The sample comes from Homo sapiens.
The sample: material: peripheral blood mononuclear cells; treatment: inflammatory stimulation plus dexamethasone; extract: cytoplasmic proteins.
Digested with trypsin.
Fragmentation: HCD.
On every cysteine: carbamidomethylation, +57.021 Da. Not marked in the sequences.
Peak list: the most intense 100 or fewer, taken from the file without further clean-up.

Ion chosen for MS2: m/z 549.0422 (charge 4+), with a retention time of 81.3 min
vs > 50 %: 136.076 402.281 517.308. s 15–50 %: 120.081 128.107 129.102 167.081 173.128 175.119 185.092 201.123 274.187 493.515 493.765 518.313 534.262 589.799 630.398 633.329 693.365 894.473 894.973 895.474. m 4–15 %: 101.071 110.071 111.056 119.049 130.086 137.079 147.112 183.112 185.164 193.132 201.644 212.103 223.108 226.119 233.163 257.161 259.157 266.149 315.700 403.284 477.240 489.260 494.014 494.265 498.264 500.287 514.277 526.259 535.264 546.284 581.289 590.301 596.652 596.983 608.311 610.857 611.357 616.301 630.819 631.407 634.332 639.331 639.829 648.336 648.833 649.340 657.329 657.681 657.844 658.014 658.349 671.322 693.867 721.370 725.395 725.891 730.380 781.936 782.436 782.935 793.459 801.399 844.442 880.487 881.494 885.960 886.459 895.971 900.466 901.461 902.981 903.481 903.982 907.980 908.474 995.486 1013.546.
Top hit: (carb)-LTMQNLNDRLASYLDKVR (confidence 50%); (carb)-ITMQNLNDRLASYLDKVR (confidence 50%)
The sequence fits with Ile and with Leu.
Precursor neutral mass: 2192.140 Da
Assigned peaks, assuming the first: y1 175.119; y2 274.187; y3 402.281; y3²⁺ 201.644; y4 517.308; y4²⁺ 259.157; y5 630.398; y5²⁺ 315.700; y6 793.459; y7 880.487; y10²⁺ 610.857; y12²⁺ 725.395; y13²⁺ 781.936; y15²⁺ 902.981; b11²⁺ 657.329; y2-NH3 257.161; y3-NH3²⁺ 193.132; y4-NH3 500.287; y15-NH3²⁺ 894.473; a1 129.102; imm Q 101.071; imm Y 136.076; imm Y+i 137.079; y3+i 403.284; y4+i 518.313; y10²⁺+i 611.357; y5+i 631.407; y12²⁺+i 725.891; y13²⁺+i 782.436; y13²⁺+2i 782.935; y7+i 881.494; y15-NH3²⁺+i 894.973; y15-NH3²⁺+2i 895.474; y15-NH3²⁺+3i 895.971; y15²⁺+i 903.481; y15²⁺+2i 903.982